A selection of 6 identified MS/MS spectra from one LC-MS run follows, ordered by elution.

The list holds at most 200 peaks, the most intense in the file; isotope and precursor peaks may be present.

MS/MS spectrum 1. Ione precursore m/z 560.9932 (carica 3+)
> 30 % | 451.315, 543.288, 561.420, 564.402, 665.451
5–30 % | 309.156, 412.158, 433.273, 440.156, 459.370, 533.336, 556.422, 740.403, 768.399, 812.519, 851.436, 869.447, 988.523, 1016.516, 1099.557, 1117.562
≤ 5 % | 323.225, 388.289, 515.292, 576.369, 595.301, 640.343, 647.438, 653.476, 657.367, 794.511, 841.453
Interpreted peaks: 451.315 -> y(1); 564.402 -> y(2); 665.451 -> y(3); 812.519 -> y(4); 543.288 -> b(5); 640.343 -> b(6); 768.399 -> b(7); 869.447 -> b(8); 1016.516 -> b(9); 1117.562 -> b(10); 647.438 -> y(3)-18; 794.511 -> y(4)-18; 851.436 -> b(8)-18; 1099.557 -> b(10)-18; 515.292 -> a(5); 740.403 -> a(7); 841.453 -> a(8); 988.523 -> a(9)
Likeliest peptide: LRSGEPQTFTLK[TMTpro] (high)

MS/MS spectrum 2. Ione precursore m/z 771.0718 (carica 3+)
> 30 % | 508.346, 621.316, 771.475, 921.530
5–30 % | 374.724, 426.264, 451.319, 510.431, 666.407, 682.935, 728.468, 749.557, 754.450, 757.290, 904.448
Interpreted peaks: 451.319 -> y(1); 666.407 -> y(4); 921.530 -> y(7); 621.316 -> b(3); 904.448 -> b(5)
Likeliest peptide: [TMTpro]-NSDPWAASQQPASSAGK[TMTpro] with an M+1 precursor (fairly high)

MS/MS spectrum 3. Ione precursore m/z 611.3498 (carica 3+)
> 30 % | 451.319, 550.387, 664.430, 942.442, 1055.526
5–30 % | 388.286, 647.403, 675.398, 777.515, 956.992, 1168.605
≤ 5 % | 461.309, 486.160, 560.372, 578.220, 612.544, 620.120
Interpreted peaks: 451.319 -> y(1); 550.387 -> y(2); 664.430 -> y(3); 777.515 -> y(4); 942.442 -> b(7); 1055.526 -> b(8); 1168.605 -> b(9); 647.403 -> y(3)-17
Likeliest peptide: HLREYQDLLNVK[TMTpro] (fairly high)

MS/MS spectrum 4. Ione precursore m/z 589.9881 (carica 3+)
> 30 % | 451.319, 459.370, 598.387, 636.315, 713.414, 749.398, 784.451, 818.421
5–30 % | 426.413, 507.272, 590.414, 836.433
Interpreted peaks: 451.319 -> y(1); 598.387 -> y(2); 713.414 -> y(3); 784.451 -> y(4); 507.272 -> b(2); 636.315 -> b(3); 749.398 -> b(4); 836.433 -> b(5); 818.421 -> b(5)-18
Likeliest peptide: [TMTpro]-SDEISFADFK[TMTpro] with an M+1 precursor (high)

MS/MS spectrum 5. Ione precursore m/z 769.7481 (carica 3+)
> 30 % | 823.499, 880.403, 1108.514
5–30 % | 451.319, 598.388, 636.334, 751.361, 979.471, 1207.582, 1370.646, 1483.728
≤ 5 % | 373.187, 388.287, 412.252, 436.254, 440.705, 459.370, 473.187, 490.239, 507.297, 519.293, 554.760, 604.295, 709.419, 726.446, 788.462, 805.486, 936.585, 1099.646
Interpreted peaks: 451.319 -> y(1); 598.388 -> y(2); 726.446 -> y(3); 823.499 -> y(4); 412.252 -> y(4)^2; 936.585 -> y(5); 1099.646 -> y(6); 436.254 -> b(1); 507.297 -> b(2); 636.334 -> b(3); 751.361 -> b(4); 880.403 -> b(5); 979.471 -> b(6); 1108.514 -> b(7); 1207.582 -> b(8); 1370.646 -> b(9); 1483.728 -> b(10); 709.419 -> y(3)-17; 805.486 -> y(4)-18; 373.187 -> internal-PQF; 473.187 -> internal-EDEV
Likeliest peptide: [TMTpro]-MAEDEVEVYIPQFK[TMTpro] with an M+1 precursor (high)

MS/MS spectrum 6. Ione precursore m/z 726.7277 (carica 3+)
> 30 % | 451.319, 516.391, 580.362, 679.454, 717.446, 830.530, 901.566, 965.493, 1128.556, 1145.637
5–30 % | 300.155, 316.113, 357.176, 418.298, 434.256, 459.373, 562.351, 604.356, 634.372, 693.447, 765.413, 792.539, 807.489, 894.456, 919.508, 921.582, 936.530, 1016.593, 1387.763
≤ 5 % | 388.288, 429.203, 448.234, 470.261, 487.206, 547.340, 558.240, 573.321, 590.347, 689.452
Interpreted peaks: 451.319 -> y(1); 580.362 -> y(2); 693.447 -> y(3); 807.489 -> y(4); 936.530 -> y(5); 418.298 -> b(1); 634.372 -> b(3); 765.413 -> b(4); 894.456 -> b(5); 965.493 -> b(6); 1128.556 -> b(7); 562.351 -> y(2)-18; 919.508 -> y(5)-17; 357.176 -> internal-LEN; 470.261 -> internal-LENI
Likeliest peptide: [TMTpro]-LSEMEAYLENIEK[TMTpro] with an M+1 precursor (high)

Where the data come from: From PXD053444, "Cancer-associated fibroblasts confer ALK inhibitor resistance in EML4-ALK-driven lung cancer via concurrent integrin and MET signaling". Sample from Homo sapiens. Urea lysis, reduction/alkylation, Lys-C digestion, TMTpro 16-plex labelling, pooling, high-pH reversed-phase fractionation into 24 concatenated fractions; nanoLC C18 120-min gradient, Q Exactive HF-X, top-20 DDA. Experimental condition: run type: fraction series; extract: whole proteome (no phospho-enrichment); tmt channels: vehicle (DMSO) or ALK inhibitor (AL1), monoculture or coculture with fibroblasts, 4 replicates each; fraction: 13.